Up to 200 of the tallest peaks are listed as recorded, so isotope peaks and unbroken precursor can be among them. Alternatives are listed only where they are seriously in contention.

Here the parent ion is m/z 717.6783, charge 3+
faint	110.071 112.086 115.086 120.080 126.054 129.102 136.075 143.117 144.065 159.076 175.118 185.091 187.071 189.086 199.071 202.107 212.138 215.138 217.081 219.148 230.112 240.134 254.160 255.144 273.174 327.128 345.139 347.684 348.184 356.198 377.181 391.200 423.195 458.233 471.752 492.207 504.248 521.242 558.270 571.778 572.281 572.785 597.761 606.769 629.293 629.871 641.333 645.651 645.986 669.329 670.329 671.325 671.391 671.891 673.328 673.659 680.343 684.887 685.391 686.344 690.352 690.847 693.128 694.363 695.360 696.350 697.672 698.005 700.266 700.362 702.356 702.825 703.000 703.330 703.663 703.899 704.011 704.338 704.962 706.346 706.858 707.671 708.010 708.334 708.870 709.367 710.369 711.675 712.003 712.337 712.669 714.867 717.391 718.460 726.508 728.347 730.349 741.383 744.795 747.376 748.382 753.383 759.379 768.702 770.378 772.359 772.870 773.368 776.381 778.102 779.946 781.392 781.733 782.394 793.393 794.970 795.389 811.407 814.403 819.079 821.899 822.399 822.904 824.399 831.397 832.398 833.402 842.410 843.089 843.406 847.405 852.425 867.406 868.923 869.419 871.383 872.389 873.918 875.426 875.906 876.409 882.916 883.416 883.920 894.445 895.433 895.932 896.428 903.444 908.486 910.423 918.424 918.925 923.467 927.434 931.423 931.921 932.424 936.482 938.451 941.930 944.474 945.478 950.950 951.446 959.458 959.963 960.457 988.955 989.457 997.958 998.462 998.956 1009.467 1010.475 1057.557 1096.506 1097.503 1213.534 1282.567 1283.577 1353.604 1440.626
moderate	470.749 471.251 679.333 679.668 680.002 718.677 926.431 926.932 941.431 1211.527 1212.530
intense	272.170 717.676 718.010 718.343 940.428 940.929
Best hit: DTQFVRFDSDAASPRGEPR (prob. 0.99)
Chemical formula: C91H139N29O32
Theoretical neutral mass: 2150.0141 Da
Precursor mass error: -0.5 ppm
Cleavages seen: 16 of 18
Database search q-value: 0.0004
Observed mass: 2150.013 Da
Order not shown by the fragments: V5-R6, P14-R15
Fragment ions:
| m/z | ion |
|---|---|
| 112.086 | imm. R-17 |
| 120.080 | imm. F |
| 159.076 | int AS |
| 175.118 | y1 |
| 185.091 | int SP |
| 187.071 | int DA |
| 189.086 | a2 |
| 199.071 | b2-18 |
| 217.081 | b2 |
| 230.112 | int TQ |
| 254.160 | y2-18 |
| 255.144 | y2-17 |
| 272.170 | y2 |
| 273.174 | y2 isotope |
| 327.128 | b3-18 |
| 345.139 | b3 |
| 347.684 | y6-17^2 |
| 348.184 | y6-17^2 isotope |
| 356.198 | y6^2 |
| 377.181 | int TQF |
| 391.200 | y7-17^2 |
| 458.233 | y4 |
| 470.749 | y9^2 |
| 471.251 | y9^2 isotope |
| 471.752 | y9^2 2nd isotope |
| 492.207 | b4 |
| 571.778 | y11^2 |
| 572.281 | y11^2 isotope |
| 572.785 | y11^2 2nd isotope |
| 629.293 | y12^2 |
| 645.651 | y17^3 |
| 645.986 | y17^3 isotope |
| 679.333 | y18^3 |
| 679.668 | y18^3 isotope |
| 680.002 | y18^3 2nd isotope |
| 680.343 | y18^3 3rd isotope |
| 694.363 | y6-17 |
| 695.360 | y6-17 isotope |
| 702.825 | y13^2 |
| 703.330 | y13^2 isotope |
| 711.675 | precursor-18^3 |
| 712.003 | precursor-17^3 |
| 712.337 | precursor-17^3 isotope |
| 712.669 | precursor-17^3 2nd isotope |
| 717.676 | precursor^3 |
| 718.010 | precursor^3 isotope |
| 718.343 | precursor^3 2nd isotope |
| 718.677 | precursor^3 3rd isotope |
| 730.349 | b6-17 |
| 747.376 | b6 |
| 772.359 | y14-17^2 |
| 781.392 | y7-17 |
| 782.394 | y7-17 isotope |
| 821.899 | y15-17^2 |
| 822.399 | y15-17^2 isotope |
| 822.904 | y15-17^2 2nd isotope |
| 852.425 | y8-17 |
| 875.906 | b16^2 |
| 876.409 | b16^2 isotope |
| 894.445 | b7 |
| 895.433 | y16-17^2 |
| 895.932 | y16-17^2 isotope |
| 896.428 | y16-17^2 2nd isotope |
| 923.467 | y9-17 |
| 931.423 | b17-18^2 |
| 931.921 | b17-17^2 |
| 932.424 | b17-17^2 isotope |
| 940.428 | b17^2 |
| 940.929 | b17^2 isotope |
| 941.431 | b17^2 2nd isotope |
| 941.930 | b17^2 3rd isotope |
| 959.458 | y17-17^2 |
| 959.963 | y17-17^2 isotope |
| 960.457 | y17-17^2 2nd isotope |
| 988.955 | b18^2 |
| 989.457 | b18^2 isotope |
| 1009.467 | b8 |
| 1010.475 | b8 isotope |
| 1096.506 | b9 |
| 1097.503 | b9 isotope |
| 1211.527 | b10 |
| 1212.530 | b10 isotope |
| 1213.534 | b10 2nd isotope |
| 1282.567 | b11 |
| 1283.577 | b11 isotope |
| 1353.604 | b12 |
| 1440.626 | b13 |

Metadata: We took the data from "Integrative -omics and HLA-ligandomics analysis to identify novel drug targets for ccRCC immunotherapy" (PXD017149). Origin (species): Homo sapiens. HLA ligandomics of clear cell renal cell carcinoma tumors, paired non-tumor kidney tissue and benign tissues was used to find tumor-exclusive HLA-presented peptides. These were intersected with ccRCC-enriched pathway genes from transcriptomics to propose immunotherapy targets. Sample conditions: material: tumor tissue; clinical group: clear cell renal cell carcinoma; extract: HLA class II peptides (Tü39 and L243 immunoprecipitation). Digestion enzyme: none used. Mass spectrometer LTQ Orbitrap, fragmentation HCD.